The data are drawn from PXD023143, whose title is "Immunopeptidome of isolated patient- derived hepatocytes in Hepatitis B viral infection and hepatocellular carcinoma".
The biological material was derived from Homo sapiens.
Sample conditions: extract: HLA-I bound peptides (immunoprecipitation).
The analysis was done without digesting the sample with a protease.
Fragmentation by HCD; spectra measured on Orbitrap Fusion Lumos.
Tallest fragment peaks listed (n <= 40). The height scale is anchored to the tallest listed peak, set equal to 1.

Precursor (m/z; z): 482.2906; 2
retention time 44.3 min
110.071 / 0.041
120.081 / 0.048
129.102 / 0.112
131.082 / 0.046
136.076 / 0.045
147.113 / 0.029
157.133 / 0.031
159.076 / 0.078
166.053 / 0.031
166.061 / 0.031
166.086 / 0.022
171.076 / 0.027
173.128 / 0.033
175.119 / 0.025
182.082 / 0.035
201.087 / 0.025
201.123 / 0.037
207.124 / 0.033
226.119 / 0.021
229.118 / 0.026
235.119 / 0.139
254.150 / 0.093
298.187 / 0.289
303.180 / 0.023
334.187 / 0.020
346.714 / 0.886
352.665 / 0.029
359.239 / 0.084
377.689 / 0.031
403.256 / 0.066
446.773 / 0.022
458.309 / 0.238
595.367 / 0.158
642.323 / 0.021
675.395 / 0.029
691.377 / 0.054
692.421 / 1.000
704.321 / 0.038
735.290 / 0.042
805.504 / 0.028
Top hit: ASIPHVIAR
Match probability: 0.99
Modified residues: none
Formula: C43H74N14O11
Error: +0.5 ppm
Protein match: Actin-related protein 8 (ACTR8, Q9H981)
Protein's organism: Homo sapiens
Neutral mass: 962.567 Da
Order not shown by the fragments: I7-A8
Peak assignments:
- 692.421: y6+
- 346.714: y6++
- 298.187: y5++
- 458.309: y4+
- 595.367: y5+
- 235.119: int PH
- 254.150: b3-H2O+
- 359.239: y3+
- 159.076: b2+
- 403.256: y7++
- 131.082: a2+
- 110.071: immonium H
- 201.123: int SI
- 173.128: int SI-CO
- 207.124: int PH-CO
- 675.395: y6-NH3+
- 805.504: y7+
- 175.119: y1+
- 446.773: y8++
- 334.187: int PHV